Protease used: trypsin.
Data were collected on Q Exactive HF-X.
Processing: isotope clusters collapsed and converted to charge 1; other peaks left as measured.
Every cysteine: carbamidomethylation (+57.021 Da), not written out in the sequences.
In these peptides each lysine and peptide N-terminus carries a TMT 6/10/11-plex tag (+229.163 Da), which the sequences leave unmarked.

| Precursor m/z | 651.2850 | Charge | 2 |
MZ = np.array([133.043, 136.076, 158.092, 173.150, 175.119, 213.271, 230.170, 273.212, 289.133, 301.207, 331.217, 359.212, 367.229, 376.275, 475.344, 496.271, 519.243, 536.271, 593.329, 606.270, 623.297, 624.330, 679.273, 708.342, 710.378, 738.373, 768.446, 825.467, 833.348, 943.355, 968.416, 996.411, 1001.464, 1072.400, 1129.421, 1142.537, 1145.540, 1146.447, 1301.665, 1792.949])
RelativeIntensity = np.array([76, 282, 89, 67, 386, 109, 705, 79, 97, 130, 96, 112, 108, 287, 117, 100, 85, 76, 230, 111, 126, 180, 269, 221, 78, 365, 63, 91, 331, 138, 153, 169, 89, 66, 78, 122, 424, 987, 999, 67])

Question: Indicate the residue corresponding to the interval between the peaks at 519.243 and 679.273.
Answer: Spacing 160.030 -> cysteine (C) with carbamidomethylation, residue mass 160.031.

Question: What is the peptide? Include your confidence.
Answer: ECCPGYMR (confidence 99%)

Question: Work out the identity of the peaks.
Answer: intact tag = 230.17 | y1 = 175.12 | b5 = 833.35 | Y immonium = 136.08 | b3 = 679.27 | b6 = 996.41 | a6 = 968.42 | y7 = 943.36 | y5 = 623.30 | b1 = 359.21 | y5-NH3 = 606.27 | y2-NH3 = 289.13 | a1 = 331.22 | y1-NH3 = 158.09 | b2 = 519.24 | C(cam) immonium = 133.04

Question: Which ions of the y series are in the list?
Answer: y1, y5 and y7.

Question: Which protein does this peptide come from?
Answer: Periostin (POSTN, Q15063), residues 78 to 85.

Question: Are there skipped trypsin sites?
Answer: The peptide contains none.

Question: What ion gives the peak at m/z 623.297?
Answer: Ion: y5. m/z: 623.297. Corresponds to the last 5 residues (PGYMR), charge 1+.